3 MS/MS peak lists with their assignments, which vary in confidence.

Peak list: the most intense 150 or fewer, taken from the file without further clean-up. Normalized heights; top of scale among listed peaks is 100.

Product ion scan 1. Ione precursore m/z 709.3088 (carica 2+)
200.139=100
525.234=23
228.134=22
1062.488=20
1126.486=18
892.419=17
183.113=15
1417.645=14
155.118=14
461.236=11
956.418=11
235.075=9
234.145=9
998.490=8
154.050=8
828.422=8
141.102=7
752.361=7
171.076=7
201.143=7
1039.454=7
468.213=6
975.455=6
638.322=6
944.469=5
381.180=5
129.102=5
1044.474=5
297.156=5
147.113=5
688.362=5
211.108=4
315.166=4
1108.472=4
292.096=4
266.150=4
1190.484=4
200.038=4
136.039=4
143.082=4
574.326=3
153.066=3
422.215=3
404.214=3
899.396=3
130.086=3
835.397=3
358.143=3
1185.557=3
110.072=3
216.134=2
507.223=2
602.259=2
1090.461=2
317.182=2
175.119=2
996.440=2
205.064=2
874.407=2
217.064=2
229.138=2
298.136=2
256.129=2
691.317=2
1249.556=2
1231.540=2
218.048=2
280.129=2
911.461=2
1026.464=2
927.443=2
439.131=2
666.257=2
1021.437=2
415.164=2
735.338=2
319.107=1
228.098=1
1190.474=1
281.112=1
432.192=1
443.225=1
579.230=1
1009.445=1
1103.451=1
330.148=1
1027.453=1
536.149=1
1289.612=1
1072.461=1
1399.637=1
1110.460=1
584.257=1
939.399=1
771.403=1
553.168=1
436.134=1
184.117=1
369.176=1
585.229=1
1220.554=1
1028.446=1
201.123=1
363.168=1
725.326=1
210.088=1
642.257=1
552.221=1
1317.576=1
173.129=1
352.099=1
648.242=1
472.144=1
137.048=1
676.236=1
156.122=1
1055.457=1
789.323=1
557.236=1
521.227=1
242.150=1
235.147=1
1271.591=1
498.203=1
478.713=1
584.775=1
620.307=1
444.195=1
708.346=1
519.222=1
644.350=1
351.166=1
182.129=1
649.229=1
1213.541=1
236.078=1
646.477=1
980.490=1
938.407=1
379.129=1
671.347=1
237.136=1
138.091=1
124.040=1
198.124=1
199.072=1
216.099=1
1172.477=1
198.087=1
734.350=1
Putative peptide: NISMGM[Dioxidation]NLGSM[Oxidation]SK (low, 50%) or NISM[Dioxidation]GMNLGSM[Oxidation]SK (very low, 35%)
The fragments leave the site open.
Fragment annotation under the best match: 200.139 a(2), 525.234 y(5), 228.134 b(2), 1126.486 y(11)-CH4SO, 183.113 int. IS-H2O, 461.236 y(5)-CH4SO, 235.075 int. SM[Oxidation], 234.145 y(2), 752.361 y(7), 201.143 a(2) M+1, 1039.454 y(10)-CH4SO, 468.213 y(4), 638.322 y(6), 381.180 y(3), 129.102 y(1)-H2O, 297.156 b(3)-H2O, 147.113 y(1), 688.362 y(7)-CH4SO, 211.108 b(2)-NH3, 315.166 b(3), 292.096 int. GSM[Oxidation], 1190.484 y(11), 404.214 y(4)-CH4SO, 130.086 y(1)-NH3, 216.134 y(2)-H2O, 507.223 y(5)-H2O, 317.182 y(3)-CH4SO, 217.064 int. SM[Oxidation]-H2O, 229.138 b(2) M+1, 298.136 b(3)-NH3, 439.131 int. SMGM[Dioxidation], 666.257 b(6), 735.338 y(7)-NH3, 1103.451 y(10), 184.117 int. IS-H2O M+1, 201.123 int. IS, 363.168 y(3)-H2O, 173.129 int. IS-CO, 352.099 int. MGM[Dioxidation], 648.242 b(6)-H2O, 235.147 y(2) M+1, 620.307 y(6)-H2O, 649.229 b(6)-NH3, 236.078 int. SM[Oxidation] M+1, 379.129 int. GSM[Oxidation]S, 1172.477 y(11)-H2O, 734.350 y(7)-H2O

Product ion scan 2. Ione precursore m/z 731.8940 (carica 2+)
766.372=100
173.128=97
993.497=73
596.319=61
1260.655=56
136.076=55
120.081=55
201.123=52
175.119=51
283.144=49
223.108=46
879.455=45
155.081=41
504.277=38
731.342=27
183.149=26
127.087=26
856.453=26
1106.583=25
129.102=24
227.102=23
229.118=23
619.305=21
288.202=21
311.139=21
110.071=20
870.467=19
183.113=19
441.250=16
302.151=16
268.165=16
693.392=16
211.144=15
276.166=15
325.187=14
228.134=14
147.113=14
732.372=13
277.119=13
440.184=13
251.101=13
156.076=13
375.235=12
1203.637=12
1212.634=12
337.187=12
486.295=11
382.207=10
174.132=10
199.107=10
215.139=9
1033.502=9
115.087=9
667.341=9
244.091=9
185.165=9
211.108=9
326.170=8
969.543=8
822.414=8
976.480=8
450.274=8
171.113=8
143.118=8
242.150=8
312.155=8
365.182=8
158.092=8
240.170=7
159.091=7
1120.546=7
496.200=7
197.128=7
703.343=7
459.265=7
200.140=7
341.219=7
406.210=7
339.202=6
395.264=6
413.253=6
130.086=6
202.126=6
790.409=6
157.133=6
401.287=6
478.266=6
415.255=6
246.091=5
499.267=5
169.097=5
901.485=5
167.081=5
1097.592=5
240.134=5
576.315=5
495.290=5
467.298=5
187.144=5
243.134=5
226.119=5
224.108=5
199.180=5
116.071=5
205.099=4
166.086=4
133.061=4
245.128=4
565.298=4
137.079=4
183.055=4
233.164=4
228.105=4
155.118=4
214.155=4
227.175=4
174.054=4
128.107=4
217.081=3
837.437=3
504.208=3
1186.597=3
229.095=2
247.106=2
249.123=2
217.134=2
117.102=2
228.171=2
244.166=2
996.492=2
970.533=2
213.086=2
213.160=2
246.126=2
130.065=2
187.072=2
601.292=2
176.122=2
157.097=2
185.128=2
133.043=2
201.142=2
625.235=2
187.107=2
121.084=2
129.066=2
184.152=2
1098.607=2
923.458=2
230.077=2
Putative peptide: TVGPLNIFDETVR with an M+2 precursor (very high, 99%)
Calculated monoisotopic mass: 1459.7671 Da
Matched intensity: 49%
Bonds covered: 10 of 12
Fragment annotation: 766.372 y(6), 173.128 a(2), 993.497 y(8), 1260.655 y(11), 120.081 F immonium, 201.123 b(2), 175.119 y(1), 879.455 y(7), 155.081 int. GP, 504.277 y(4), 183.149 int. PL-CO, 127.087 int. GP-CO, 1106.583 y(9), 129.102 int. VG-CO, 619.305 y(5), 183.113 b(2)-H2O, 268.165 int. GPL, 211.144 int. PL, 325.187 int. PLN, 228.134 int. LN, 375.235 y(3), 1203.637 y(10), 337.187 b(4)-H2O, 382.207 int. GPLN, 174.132 a(2) M+1, 976.480 y(8)-NH3, 450.274 b(5)-H2O, 158.092 y(1)-NH3, 200.140 int. LN-CO, 341.219 int. LNI, 202.126 b(2) M+1, 240.134 b(3)-H2O, 565.298 b(6)-NH3, 601.292 y(5)-H2O, 176.122 y(1) M+1, 157.097 int. VG, 201.142 int. LN-CO M+1, 121.084 F immonium M+1, 184.152 int. PL-CO M+1

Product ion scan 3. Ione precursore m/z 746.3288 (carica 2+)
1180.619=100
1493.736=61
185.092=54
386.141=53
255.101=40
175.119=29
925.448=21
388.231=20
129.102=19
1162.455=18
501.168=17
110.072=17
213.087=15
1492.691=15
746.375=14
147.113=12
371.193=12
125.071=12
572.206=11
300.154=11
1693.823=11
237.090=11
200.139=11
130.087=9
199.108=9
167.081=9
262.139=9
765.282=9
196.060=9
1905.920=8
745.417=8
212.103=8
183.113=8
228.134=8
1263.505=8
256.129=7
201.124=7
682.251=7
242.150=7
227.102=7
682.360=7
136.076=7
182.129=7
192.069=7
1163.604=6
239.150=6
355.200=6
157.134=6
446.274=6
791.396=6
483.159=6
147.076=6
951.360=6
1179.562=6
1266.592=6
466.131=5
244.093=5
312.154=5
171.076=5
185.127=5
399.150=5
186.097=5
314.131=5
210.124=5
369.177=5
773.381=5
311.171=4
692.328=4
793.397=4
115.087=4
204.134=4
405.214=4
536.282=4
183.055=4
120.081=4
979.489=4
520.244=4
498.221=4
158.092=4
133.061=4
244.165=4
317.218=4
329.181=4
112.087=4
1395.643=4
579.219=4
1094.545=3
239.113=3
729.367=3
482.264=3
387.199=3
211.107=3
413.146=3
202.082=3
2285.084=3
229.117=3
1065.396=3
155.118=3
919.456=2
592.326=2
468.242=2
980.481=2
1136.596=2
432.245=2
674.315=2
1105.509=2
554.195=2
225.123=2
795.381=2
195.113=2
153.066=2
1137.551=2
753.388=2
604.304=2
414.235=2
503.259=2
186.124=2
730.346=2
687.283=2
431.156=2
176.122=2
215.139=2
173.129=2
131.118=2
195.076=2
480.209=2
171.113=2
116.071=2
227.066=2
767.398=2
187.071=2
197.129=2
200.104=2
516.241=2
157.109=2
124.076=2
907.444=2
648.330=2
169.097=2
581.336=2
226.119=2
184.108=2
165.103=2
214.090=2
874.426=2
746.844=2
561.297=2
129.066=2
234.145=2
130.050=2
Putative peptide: QVTPNWGEC[Carbamidomethyl]EDR with an M+1 precursor (high, 85%)
Calculated monoisotopic mass: 1489.6256 Da
Matched intensity: 12%
Bonds covered: 7 of 11
Fragment annotation: 175.119 y(1), 1162.455 y(9), 200.139 a(2), 765.282 y(6), 228.134 b(2), 1263.505 y(10), 951.360 y(7), 312.154 b(3)-NH3, 210.124 b(2)-H2O, 311.171 b(3)-H2O, 158.092 y(1)-NH3, 329.181 b(3), 112.087 R-NH3 immonium, 579.219 y(4), 211.107 b(2)-NH3, 1065.396 y(8), 176.122 y(1) M+1, 157.109 y(1)-H2O

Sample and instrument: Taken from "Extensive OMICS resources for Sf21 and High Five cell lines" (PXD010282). Species listed for the study: Spodoptera frugiperda and Trichoplusia ni. The proteins were cleaved with trypsin. Fragment peaks have been charge-reduced to 1+ wherever their charge could be determined.